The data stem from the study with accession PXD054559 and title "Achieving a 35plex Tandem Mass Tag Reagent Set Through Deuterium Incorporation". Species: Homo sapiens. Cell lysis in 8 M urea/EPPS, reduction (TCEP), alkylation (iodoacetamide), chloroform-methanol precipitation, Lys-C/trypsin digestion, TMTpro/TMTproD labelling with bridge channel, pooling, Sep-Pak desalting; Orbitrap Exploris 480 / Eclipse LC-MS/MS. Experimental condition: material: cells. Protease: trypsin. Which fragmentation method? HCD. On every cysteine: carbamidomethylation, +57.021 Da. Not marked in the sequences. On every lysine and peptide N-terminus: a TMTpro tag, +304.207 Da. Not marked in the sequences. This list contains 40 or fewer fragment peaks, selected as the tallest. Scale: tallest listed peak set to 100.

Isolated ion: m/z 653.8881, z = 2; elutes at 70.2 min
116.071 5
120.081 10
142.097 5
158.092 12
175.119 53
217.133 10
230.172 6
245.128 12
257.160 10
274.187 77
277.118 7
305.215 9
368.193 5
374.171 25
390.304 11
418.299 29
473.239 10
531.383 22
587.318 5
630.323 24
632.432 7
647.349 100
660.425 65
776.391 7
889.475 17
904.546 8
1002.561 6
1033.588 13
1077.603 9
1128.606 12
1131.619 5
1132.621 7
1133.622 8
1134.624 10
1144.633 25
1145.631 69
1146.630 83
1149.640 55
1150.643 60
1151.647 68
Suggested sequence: LLEPFEVR
Match probability: 99%
Elemental formula: C55[13C]7H100N12[15N]2O16; Monoisotopic mass: 1305.7617 Da; Precursor mass error: -0.1 ppm; Explained intensity: 55%; Organism: Homo sapiens
Assigned peaks:
116.071 5 ?
120.081 10 imm F
142.097 5 ?
158.092 12 y1-NH3
175.119 53 y1
217.133 10 int. PF-CO
230.172 6 ?
245.128 12 int. PF
257.160 10 y2-NH3
274.187 77 y2
277.118 7 int. FE
305.215 9 intact tag
368.193 5 ?
374.171 25 int. EPF
390.304 11 a1
418.299 29 b1
473.239 10 int. PFEV
531.383 22 b2
587.318 5 ?
630.323 24 y5-NH3
632.432 7 a3
647.349 100 y5
660.425 65 b3
776.391 7 y6
889.475 17 y7
904.546 8 b5
1002.561 6 ?
1033.588 13 b6
1077.603 9 ?
1128.606 12 ?
1131.619 5 ?
1132.621 7 ?
1133.622 8 ?
1134.624 10 ?
1144.633 25 ?
1145.631 69 ?
1146.630 83 ?
1149.640 55 ?
1150.643 60 ?
1151.647 68 ?